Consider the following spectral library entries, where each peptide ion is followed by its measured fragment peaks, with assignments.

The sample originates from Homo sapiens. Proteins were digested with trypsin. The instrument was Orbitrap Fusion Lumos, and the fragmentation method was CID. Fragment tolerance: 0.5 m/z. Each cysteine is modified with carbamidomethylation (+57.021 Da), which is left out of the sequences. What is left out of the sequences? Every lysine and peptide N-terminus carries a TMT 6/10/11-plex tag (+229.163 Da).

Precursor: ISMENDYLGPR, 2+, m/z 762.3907
(230.20, 77)
(312.16, 65) "y3-NH3"
(315.28, 65) "a1"
(343.22, 119) "b1"
(430.31, 70) "b2"
(442.28, 28) "y4"
(489.29, 41)
(561.36, 43) "b3"
(605.32, 1000) "y5"
(606.31, 41) "y5 isotope"
(662.34, 35) "a4"
(690.39, 136) "b4"
(720.39, 37) "y6"
(730.42, 144)
(731.42, 47)
(732.35, 142)
(740.46, 32)
(741.43, 60)
(744.41, 57)
(745.40, 33)
(753.60, 241) "precursor-H2O²⁺"
(804.42, 35) "b5"
(834.40, 134) "y7"
(918.81, 32)
(919.48, 944) "b6"
(920.48, 38) "b6 isotope"
(963.48, 77) "y8"
(1035.61, 58)
(1082.50, 150) "b7"
(1094.47, 83) "y9"
(1181.52, 520) "y10"
(1182.59, 32) "y10 isotope"
(1195.56, 204) "b8"
(1252.61, 121) "b9"
(1294.57, 92)
(1365.62, 167)
(1366.63, 180)
(1367.65, 118)
(1368.64, 99)
(1369.60, 124)
Probability: 0.99

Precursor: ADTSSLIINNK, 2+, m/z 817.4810
(301.25, 104) "b1"
(376.27, 185) "y1"
(416.23, 695) "b2"
(473.25, 71) "y2-NH3"
(490.30, 230) "y2"
(517.28, 155) "b3"
(587.34, 91) "y3-NH3"
(604.35, 862) "y3 or b4"
(673.35, 81) "b5-H2O"
(691.36, 244) "b5"
(717.42, 728) "y4"
(776.40, 136) "a6"
(785.44, 132)
(786.52, 360)
(794.78, 137)
(795.49, 193)
(799.63, 190)
(800.57, 75)
(804.42, 382) "b6"
(808.78, 1000) "precursor-H2O²⁺"
(830.51, 408) "y5"
(917.51, 812) "b7"
(918.39, 68) "b7 isotope"
(943.59, 218) "y6"
(1030.58, 813) "y7 or b8"
(1117.68, 291) "y8"
(1144.58, 236) "b9"
(1201.57, 78) "y9-NH3"
(1218.72, 905) "y9"
(1258.63, 176) "b10"
(1259.62, 133) "b10 isotope"
(1276.66, 145)
(1333.68, 242) "y10"
(1404.73, 198)
(1458.71, 98)
(1475.79, 353)
(1476.74, 436)
(1477.75, 187)
(1478.73, 321)
(1479.73, 291)
Probability: 0.99

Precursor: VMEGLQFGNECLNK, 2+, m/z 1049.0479
(376.29, 140) "y1"
(460.22, 148) "b2"
(490.37, 189) "y2"
(561.32, 181) "a3"
(589.28, 563) "b3"
(603.36, 172) "y3"
(646.25, 461) "b4"
(731.39, 213) "a5"
(759.40, 448) "b5"
(763.49, 444) "y4"
(776.41, 162)
(887.48, 1000) "b6"
(892.40, 272) "y5"
(1006.49, 212) "y6"
(1017.07, 168)
(1026.26, 244)
(1031.81, 170)
(1034.63, 362) "b7"
(1040.43, 670) "precursor-H2O²⁺"
(1063.49, 580) "y7"
(1205.60, 270) "b9"
(1210.59, 969) "y8"
(1320.58, 143) "y9-H2O"
(1321.63, 304) "y9-NH3"
(1334.64, 399) "b10"
(1338.62, 558) "y9"
(1451.69, 193) "y10"
(1494.71, 189) "b11"
(1508.75, 900) "y11"
(1607.76, 242) "b12"
(1637.76, 383) "y12"
(1721.76, 375) "b13"
(1722.78, 194) "b13 isotope"
(1768.78, 574) "y13"
(1867.79, 231)
(1938.91, 341)
(1939.82, 381)
(1940.86, 150)
(1941.84, 223)
(1942.84, 234)
Probability: 0.99